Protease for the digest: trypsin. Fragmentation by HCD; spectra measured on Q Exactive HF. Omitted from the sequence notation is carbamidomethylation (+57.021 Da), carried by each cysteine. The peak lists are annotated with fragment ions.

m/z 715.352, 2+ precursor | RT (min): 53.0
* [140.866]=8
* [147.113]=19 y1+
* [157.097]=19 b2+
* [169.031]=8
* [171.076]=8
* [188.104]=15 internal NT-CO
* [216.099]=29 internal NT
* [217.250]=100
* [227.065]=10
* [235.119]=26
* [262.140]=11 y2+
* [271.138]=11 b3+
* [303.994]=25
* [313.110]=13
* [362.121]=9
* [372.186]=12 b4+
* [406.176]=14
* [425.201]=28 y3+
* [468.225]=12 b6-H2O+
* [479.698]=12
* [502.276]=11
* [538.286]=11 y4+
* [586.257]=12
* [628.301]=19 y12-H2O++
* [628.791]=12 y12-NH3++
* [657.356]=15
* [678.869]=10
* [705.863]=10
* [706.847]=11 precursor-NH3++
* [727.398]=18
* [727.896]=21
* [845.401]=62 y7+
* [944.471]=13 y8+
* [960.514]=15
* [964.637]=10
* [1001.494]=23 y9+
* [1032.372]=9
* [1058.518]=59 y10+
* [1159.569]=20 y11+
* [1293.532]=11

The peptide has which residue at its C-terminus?
Lysine, i.e. K.

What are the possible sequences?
{"GVNTGGVGSYIYDK": 0.99}

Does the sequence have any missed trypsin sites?
Zero.

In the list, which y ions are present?
y1, y2, y3, y4, y7, y8, y9, y10 and y11.